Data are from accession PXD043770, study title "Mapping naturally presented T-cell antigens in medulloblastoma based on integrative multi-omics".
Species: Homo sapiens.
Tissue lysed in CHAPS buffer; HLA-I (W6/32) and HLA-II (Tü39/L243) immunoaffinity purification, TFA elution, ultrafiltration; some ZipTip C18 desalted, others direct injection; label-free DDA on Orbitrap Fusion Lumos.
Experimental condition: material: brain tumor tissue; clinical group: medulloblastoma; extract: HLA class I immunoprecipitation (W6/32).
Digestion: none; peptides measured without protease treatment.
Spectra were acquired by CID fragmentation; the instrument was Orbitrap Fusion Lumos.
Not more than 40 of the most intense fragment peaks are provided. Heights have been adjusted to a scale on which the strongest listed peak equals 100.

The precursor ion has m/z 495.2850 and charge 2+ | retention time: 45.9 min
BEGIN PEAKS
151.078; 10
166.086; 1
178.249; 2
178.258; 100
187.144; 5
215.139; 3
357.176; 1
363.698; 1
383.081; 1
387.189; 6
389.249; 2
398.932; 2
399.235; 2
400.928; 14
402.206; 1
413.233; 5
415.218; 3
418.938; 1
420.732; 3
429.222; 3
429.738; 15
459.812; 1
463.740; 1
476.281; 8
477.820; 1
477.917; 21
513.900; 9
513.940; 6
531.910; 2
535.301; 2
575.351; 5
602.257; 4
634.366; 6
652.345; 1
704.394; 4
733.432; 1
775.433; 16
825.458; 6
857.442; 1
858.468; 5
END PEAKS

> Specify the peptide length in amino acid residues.
Length: 9 residues.

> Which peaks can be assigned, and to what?
y3 389.249
y4 476.281
y5 575.351
y6 704.394
y7 775.433
b2 215.139
b4 415.218
b8 858.468
b8^2 429.738
b8-18^2 420.732
a2 187.144
AEVS internal 387.189

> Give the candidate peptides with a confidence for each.
TLAEVSTRL [0.99]
Probable co-eluting peptide: GEAVVNRVF/2 at m/z 495.77, with y1 166.086, b4 357.176, y4 535.301, y5 634.366, y6 733.432, b8 825.458